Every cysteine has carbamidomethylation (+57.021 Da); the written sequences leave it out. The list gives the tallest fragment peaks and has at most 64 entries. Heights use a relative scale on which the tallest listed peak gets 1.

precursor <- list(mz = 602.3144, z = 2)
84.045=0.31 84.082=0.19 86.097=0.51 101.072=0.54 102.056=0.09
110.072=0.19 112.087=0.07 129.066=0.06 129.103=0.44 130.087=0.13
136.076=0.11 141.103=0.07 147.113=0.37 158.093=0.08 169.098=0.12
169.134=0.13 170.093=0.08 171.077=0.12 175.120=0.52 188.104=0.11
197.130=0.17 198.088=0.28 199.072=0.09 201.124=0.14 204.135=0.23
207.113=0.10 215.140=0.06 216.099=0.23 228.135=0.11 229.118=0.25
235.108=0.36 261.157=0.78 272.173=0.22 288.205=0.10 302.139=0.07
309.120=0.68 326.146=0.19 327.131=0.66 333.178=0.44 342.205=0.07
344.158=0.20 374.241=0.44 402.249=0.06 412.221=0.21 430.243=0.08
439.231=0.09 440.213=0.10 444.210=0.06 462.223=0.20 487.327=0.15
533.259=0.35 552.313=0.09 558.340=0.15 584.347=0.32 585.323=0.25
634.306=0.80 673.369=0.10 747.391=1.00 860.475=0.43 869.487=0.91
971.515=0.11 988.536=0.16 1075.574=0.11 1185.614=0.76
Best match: QSQILTAEGEK
Confidence in the match: confident, 99%
Chemical formula: C50H86N14O20
Precursor error: -0.0 ppm
Bonds covered: 9 of 10
From protein: Modulator of FtsH protease HflK (hflK1, A0ABY3Z932)
Residues: 197-207
Protein's organism: Streptomyces rimosus
Precursor neutral mass: 1202.614 Da
Explained peaks: 84.045 -> imm(E-H2O) | 84.082 -> imm(K-NH3) | 86.097 -> imm(L/I) | 101.072 -> a1 | 102.056 -> imm(E) | 129.103 -> y1-H2O | 130.087 -> y1-NH3 | 147.113 -> y1 | 188.104 -> a2 | 197.130 -> internal-LT-H2O | 198.088 -> b2-H2O | 199.072 -> b2-NH3 | 215.140 -> internal-LT | 216.099 -> b2 | 302.139 -> internal-TAE | 326.146 -> b3-H2O | 327.131 -> b3-NH3 | 333.178 -> y3 | 344.158 -> b3 | 439.231 -> b4-H2O | 440.213 -> b4-NH3 | 444.210 -> y4-H2O | 462.223 -> y4 | 533.259 -> y5 | 552.313 -> b5-H2O | 634.306 -> y6 | 747.391 -> y7 | 860.475 -> y8 | 971.515 -> y9-NH3 | 988.536 -> y9 | 1075.574 -> y10

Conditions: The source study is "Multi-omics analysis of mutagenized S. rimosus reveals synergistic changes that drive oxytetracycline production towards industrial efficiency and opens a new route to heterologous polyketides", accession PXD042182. The sample under study is from Streptomyces rimosus subsp. rimosus. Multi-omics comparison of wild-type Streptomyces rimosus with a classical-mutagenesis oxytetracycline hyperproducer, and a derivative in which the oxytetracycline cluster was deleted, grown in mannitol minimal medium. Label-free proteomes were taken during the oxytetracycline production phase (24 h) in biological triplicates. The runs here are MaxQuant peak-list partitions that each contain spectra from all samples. The sample: material: cells. Digest: trypsin. Mass spectrometer used: Q Exactive HF. The peak lists were processed by MaxQuant, which moves fragments of known charge to their 1+ m/z.